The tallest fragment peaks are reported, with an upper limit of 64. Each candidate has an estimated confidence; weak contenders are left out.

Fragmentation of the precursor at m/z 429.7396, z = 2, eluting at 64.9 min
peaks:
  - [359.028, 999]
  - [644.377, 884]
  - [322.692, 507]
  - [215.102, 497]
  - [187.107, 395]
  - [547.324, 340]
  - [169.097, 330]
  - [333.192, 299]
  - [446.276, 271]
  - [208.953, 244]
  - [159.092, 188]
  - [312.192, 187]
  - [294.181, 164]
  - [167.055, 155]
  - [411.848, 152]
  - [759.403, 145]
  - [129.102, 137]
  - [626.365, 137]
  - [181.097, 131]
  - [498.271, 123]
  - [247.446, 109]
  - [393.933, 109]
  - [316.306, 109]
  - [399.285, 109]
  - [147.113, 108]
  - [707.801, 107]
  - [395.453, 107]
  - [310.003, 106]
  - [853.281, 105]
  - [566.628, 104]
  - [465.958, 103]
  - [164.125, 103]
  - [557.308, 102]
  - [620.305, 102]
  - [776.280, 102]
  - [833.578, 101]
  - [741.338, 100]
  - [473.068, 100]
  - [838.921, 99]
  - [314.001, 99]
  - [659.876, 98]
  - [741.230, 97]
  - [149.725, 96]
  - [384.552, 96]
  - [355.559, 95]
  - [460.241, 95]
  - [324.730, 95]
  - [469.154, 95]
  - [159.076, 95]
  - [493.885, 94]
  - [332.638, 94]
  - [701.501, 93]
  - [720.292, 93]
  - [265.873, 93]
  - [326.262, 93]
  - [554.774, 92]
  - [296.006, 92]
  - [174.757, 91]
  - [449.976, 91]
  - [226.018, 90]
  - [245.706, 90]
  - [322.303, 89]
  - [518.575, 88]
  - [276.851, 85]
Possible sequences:
1. VDPTLWK 99%
Modified residues: none; Intensity explained: 41%; Cleavages seen: 6 of 6; Organism: Chlamydomonas reinhardtii; Residues the ladder does not order: none
Assignments:
| m/z | ion |
|---|---|
| 129.102 | y1-H2O |
| 147.113 | y1 |
| 159.092 | immonium W |
| 187.107 | a2 |
| 215.102 | b2 |
| 294.181 | internal PTL-H2O |
| 312.192 | internal PTL |
| 322.692 | y5++ |
| 333.192 | y2 |
| 446.276 | y3 |
| 498.271 | internal PTLW |
| 547.324 | y4 |
| 626.365 | y5-H2O |
| 644.377 | y5 |
| 759.403 | y6 |

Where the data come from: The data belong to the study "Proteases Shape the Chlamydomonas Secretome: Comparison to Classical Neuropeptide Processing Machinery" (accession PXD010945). The sample was sourced from Chlamydomonas reinhardtii. Sample conditions: material: soluble secretome of mating gametes; extract: SDS-PAGE gel slice, tryptic digest. The sample was digested using trypsin. Data were collected on Orbitrap Fusion.